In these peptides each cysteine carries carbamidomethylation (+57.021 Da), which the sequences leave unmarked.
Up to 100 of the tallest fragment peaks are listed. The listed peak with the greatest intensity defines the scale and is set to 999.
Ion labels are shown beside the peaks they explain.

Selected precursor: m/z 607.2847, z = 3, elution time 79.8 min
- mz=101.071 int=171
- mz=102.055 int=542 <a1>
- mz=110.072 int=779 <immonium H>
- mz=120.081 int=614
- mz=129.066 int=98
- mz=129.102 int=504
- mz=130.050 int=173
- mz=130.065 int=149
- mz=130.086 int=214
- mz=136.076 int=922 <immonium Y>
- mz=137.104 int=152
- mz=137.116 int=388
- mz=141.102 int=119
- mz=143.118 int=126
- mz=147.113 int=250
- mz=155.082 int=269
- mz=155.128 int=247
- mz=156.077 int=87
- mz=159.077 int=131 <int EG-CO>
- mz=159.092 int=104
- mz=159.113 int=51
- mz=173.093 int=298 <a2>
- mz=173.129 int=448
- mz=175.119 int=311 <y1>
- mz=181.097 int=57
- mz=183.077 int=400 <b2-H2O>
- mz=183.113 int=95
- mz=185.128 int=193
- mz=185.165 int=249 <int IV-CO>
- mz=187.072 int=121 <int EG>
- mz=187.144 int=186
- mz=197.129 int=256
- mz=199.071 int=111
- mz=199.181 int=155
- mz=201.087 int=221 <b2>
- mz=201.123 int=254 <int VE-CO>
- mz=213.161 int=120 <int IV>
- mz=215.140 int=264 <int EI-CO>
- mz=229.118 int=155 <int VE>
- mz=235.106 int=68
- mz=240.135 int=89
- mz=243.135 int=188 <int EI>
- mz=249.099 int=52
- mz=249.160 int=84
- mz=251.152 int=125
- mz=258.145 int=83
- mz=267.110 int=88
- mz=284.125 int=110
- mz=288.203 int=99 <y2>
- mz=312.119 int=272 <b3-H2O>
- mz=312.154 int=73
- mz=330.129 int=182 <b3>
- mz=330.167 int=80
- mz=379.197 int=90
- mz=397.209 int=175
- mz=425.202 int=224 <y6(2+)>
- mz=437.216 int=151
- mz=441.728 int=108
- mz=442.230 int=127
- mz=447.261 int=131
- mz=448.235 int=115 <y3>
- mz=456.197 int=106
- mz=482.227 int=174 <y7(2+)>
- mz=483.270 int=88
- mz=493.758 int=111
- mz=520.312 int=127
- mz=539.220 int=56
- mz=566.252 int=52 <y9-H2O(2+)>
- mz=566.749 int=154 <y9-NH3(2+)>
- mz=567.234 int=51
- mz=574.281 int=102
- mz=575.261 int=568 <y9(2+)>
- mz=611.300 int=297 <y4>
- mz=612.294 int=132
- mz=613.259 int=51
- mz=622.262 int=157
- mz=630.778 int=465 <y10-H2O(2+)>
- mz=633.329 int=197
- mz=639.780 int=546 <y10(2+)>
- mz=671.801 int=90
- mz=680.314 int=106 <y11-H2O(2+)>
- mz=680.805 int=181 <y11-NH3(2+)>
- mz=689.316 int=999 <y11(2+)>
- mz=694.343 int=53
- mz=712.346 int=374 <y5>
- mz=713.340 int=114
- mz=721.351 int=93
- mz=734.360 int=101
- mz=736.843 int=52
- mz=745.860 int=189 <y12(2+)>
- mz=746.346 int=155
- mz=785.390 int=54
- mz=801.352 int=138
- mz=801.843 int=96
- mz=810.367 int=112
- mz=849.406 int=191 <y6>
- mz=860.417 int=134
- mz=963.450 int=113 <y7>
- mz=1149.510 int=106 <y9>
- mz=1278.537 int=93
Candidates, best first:
  EAEIVEGENHTYCIR, probability 99%
Modifications: only the fixed ones
Mass error: +6.4 ppm
Explained intensity: 53%
Bond coverage: 12 of 14
Taxon: Homo sapiens
Precursor neutral mass: 1818.832 Da
Stretches of unproven order: E1-A2, G7-E8

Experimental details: The material is from Homo sapiens. Sample details: material: formalin-fixed paraffin-embedded tumor tissue; clinical group: diffuse large B-cell lymphoma; mixed: patient tumor and super-SILAC cell line standard; extract: tryptic peptides, strong anion exchange fractionation. The technique used to fragment the peptides was HCD.